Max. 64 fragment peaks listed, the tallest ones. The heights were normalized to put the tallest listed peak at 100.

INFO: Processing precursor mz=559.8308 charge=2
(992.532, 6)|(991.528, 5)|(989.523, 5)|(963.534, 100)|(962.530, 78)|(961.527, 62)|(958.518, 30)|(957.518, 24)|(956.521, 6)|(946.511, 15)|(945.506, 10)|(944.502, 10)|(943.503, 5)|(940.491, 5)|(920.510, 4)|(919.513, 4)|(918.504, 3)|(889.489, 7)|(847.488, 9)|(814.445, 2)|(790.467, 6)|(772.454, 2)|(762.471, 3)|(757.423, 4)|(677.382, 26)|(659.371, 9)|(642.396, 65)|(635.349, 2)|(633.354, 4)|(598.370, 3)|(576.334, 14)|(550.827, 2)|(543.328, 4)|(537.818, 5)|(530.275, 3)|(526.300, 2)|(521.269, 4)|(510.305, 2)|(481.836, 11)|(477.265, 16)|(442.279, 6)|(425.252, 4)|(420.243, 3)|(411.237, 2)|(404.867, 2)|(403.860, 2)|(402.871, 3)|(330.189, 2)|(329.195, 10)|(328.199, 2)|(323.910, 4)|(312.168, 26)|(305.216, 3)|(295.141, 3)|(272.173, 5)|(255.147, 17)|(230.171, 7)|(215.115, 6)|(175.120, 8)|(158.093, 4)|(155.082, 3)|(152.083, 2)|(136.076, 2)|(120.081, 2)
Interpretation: (tmtpro)-GDVTIGPR [0.99]
Modifications: a TMTpro tag on the N-terminus
Precursor error: +4.9 ppm
Cleavages seen: 7 of 7
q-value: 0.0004
Organism: Mus musculus
Measured neutral mass: 1117.647 Da
Stretches of unproven order: none
Annotated peaks:
y1	175.120
y2	272.173
y3	329.195
y4	442.279
y5	543.328
y6	642.396
y7	757.423
b2	477.265
b3	576.334
b4	677.382
b5	790.467
b6	847.488
y1-NH3	158.093
y2-NH3	255.147
y3-NH3	312.168
y4-NH3	425.252
y5-NH3	526.300
b4-H2O	659.371
b5-H2O	772.454
a5	762.471
prec-H2O++	550.827
cleaved tag	305.216

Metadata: The sample was taken from Mus musculus. Experimental condition: run type: fraction series; material: hippocampus; fraction: 34. Peptides were produced with trypsin as the protease. These are HCD spectra acquired on Orbitrap Exploris 480.